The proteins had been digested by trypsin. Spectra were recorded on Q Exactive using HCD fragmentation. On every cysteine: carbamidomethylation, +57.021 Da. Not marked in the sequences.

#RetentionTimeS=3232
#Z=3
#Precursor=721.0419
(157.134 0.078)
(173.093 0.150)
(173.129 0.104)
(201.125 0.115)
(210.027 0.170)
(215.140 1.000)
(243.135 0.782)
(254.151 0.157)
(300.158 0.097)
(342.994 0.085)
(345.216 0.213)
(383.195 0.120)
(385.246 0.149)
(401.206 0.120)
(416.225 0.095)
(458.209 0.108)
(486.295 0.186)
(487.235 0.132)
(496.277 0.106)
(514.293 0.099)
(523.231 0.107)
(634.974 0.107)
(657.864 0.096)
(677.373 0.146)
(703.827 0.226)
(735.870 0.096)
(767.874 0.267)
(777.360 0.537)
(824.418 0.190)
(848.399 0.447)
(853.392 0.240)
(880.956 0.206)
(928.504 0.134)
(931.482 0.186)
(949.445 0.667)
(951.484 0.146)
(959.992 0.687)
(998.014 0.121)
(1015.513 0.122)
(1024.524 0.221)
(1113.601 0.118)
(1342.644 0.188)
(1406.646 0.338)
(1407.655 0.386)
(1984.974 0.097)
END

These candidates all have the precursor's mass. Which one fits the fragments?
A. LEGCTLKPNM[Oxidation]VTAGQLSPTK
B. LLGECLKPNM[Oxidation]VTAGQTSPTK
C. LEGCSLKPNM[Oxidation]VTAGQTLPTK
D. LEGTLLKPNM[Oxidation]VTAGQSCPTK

LEGTLLKPNM[Oxidation]VTAGQSCPTK, choice D. Series b and y, matched ions: 6 for A, 2 for B, 6 for C and 17 for D.

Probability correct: 98%
Ions assigned: 215.14 a2, 243.14 b2, 959.99 y18++, 949.45 y9, 777.36 y7, 848.40 y8, 1407.66 y13 iso1, 1406.65 y13, 767.87 y14++, 703.83 y13++, 1024.52 y19++, 345.22 y3, 880.96 y16++, 824.42 y15++, 1342.64 y13-CH4SO, 486.30 a5, 931.48 y17++, 173.09 internal-TA, 385.25 internal-GTLL, 951.48 y18-NH3++, 487.24 y4-H2O, 1015.51 y19-H2O++, 383.20 b4-H2O, 401.21 b4, 1113.60 b10, 201.13 internal-VT, 458.21 internal-PNM[Oxidation]V, 496.28 b5-H2O, 173.13 internal-VT-CO, 514.29 b5, 300.16 b3, 735.87 y14-CH4SO++